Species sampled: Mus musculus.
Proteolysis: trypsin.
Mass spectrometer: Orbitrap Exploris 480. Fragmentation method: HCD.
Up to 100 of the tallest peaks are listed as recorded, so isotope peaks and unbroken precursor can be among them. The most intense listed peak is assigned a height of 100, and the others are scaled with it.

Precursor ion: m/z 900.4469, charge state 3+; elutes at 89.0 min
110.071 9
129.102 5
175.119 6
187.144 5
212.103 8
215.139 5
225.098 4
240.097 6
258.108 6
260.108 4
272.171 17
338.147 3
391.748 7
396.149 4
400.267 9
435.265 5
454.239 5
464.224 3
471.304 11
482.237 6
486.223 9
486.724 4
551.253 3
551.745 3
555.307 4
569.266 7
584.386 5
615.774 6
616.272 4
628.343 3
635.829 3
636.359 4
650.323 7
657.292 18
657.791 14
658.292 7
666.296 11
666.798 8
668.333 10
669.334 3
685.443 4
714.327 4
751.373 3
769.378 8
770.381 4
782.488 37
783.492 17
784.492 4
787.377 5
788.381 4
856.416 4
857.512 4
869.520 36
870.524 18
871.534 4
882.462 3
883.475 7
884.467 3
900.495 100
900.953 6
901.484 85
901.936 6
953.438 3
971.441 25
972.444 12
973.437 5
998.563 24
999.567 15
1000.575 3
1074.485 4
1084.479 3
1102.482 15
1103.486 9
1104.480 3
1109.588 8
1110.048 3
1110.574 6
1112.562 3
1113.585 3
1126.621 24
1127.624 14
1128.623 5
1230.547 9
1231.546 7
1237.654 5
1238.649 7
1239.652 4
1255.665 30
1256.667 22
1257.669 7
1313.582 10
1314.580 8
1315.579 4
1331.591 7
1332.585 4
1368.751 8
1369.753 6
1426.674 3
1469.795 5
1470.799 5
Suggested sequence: SGISHSVTSDMQTIEQESPTLAKPR (prob. 0.99)
Modified residues: none | Molecular formula: C112H187N33O42S | Monoisotopic mass: 2698.3232 Da | Backbone bonds with an ion: 19 of 24 | From protein: ADP-ribosylation factor GTPase-activating protein 3 (Arfgap3, Q9D8S3) | Species: Mus musculus
Ions assigned: 110.071 -> Imm-H; 175.119 -> y1; 187.144 -> internal-TI-CO; 215.139 -> internal-TI; 225.098 -> internal-SH; 240.097 -> internal-EQ-H2O; 258.108 -> internal-EQ; 260.108 -> internal-MQ; 272.171 -> y2; 391.748 -> y7++; 400.267 -> y3; 435.265 -> y8++; 454.239 -> a5; 464.224 -> b5-H2O; 471.304 -> y4; 482.237 -> b5; 486.223 -> b10++; 486.724 -> b10++ isotope; 551.253 -> b6-H2O; 551.745 -> b11++; 555.307 -> y10-NH3++; 569.266 -> b6; 584.386 -> y5; 615.774 -> b12++; 616.272 -> b12++ isotope; 650.323 -> b7-H2O; 657.292 -> b13-H2O++; 657.791 -> b13-H2O++ isotope; 658.292 -> b13-H2O++ 2nd isotope; 666.296 -> b13++; 666.798 -> b13++ isotope; 668.333 -> b7; 669.334 -> b7 isotope; 714.327 -> b14-NH3++; 751.373 -> b8-H2O; 769.378 -> b8; 770.381 -> b8 isotope; 782.488 -> y7; 783.492 -> y7 isotope; 784.492 -> y7 2nd isotope; 856.416 -> b9; 869.520 -> y8; 870.524 -> y8 isotope; 871.534 -> y8 2nd isotope; 953.438 -> b10-H2O; 971.441 -> b10; 972.444 -> b10 isotope; 998.563 -> y9; 999.567 -> y9 isotope; 1000.575 -> y9 2nd isotope; 1074.485 -> a11; 1084.479 -> b11-H2O; 1102.482 -> b11; 1103.486 -> b11 isotope; 1104.480 -> b11 2nd isotope; 1109.588 -> y10-NH3; 1126.621 -> y10; 1127.624 -> y10 isotope; 1128.623 -> y10 2nd isotope; 1230.547 -> b12; 1231.546 -> b12 isotope; 1237.654 -> y11-H2O; 1238.649 -> y11-NH3; 1239.652 -> y11-NH3 isotope; 1255.665 -> y11; 1256.667 -> y11 isotope; 1257.669 -> y11 2nd isotope; 1313.582 -> b13-H2O; 1314.580 -> b13-H2O isotope; 1315.579 -> b13-H2O 2nd isotope; 1331.591 -> b13; 1332.585 -> b13 isotope; 1368.751 -> y12; 1369.753 -> y12 isotope; 1426.674 -> b14-H2O; 1469.795 -> y13; 1470.799 -> y13 isotope